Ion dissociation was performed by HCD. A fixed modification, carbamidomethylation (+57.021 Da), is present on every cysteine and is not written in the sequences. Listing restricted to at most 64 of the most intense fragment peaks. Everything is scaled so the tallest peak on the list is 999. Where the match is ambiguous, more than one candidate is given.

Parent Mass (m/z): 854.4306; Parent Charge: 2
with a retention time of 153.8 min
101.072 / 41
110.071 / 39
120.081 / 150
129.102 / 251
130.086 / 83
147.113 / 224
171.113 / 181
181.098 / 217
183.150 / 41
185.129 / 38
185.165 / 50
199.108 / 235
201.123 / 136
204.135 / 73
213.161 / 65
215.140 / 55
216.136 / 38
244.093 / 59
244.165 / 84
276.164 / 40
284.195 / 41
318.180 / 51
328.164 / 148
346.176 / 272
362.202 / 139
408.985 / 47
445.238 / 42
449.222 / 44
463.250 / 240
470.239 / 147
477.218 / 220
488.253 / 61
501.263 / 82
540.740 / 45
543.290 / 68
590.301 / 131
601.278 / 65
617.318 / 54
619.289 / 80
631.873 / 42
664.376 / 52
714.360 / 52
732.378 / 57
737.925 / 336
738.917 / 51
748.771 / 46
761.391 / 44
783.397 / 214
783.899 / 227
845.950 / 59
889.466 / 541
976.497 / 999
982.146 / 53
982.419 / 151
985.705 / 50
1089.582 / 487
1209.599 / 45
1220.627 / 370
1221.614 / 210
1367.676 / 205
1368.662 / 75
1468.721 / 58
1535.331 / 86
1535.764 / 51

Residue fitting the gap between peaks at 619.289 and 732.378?
Measured gap 113.089 versus residue mass 113.084: a match to leucine or isoleucine (L/I).

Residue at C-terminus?
The residue is lysine (K).

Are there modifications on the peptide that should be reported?
Modifications to report: none.

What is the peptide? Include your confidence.
AAPTFMISPETVTGTGK
Assignment confidence: fairly confident, 90%

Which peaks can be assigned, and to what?
976.497 [y10] | 889.466 [y9] | 1089.582 [y11] | 1220.627 [y12] | 346.176 [PTF internal] | 129.102 [y1-H2O] | 463.250 [y5] | 199.108 [PT internal] | 783.899 [y15++ 13C] | 147.113 [y1] | 477.218 [PTFM internal] | 181.098 [PT-H2O internal] | 783.397 [y15++] | 1367.676 [y13] | 171.113 [PT-CO internal] | 120.081 [imm(F)] | 328.164 [PTF-H2O internal] | 470.239 [b5-H2O] | 362.202 [y4] | 201.123 [IS internal] | 590.301 [PTFMI internal] | 130.086 [y1-NH3] | 619.289 [b6] | 204.135 [y2] | 601.278 [b6-H2O] | 488.253 [b5] | 1468.721 [y14] | 732.378 [b7] | 714.360 [b7-H2O] | 445.238 [y9++]

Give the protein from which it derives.
Microtubule-associated protein 4 (MAP4, P27816), residues 617 to 633.

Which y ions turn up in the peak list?
y1, y2, y4, y5, y9, y10, y11, y12, y13, y14 and y15.